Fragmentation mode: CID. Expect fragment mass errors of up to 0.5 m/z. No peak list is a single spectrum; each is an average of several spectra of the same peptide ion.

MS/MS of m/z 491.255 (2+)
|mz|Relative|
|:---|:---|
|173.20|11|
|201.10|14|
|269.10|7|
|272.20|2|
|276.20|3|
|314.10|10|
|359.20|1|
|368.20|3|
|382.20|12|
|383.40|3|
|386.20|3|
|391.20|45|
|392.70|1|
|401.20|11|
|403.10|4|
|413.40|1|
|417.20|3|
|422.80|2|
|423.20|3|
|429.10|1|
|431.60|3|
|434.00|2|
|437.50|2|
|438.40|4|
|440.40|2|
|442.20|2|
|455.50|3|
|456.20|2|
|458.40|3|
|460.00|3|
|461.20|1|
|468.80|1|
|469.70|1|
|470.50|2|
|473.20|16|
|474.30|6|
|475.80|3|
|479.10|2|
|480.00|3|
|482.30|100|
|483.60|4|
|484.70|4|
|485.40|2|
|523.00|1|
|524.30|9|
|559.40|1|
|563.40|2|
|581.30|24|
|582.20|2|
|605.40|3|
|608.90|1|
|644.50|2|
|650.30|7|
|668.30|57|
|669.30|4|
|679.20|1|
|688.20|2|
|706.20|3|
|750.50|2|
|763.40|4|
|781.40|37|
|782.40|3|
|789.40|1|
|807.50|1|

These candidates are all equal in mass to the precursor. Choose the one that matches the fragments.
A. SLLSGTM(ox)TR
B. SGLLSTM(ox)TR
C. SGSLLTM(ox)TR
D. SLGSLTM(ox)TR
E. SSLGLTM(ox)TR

Candidate A: SLLSGTM(ox)TR.

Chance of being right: 99%
What each peak is: 173.20 -> a2; 201.10 -> b2; 276.20 -> y2; 314.10 -> b3; 382.20 -> y7-H2O++; 391.20 -> y7++; 401.20 -> b4; 423.20 -> y3; 458.40 -> b5; 482.30 -> prec-H2O++; 524.30 -> y4; 581.30 -> y5; 582.20 -> y5 isotope; 650.30 -> y6-H2O; 668.30 -> y6; 669.30 -> y6 isotope; 706.20 -> b7; 763.40 -> y7-H2O; 781.40 -> y7; 782.40 -> y7 isotope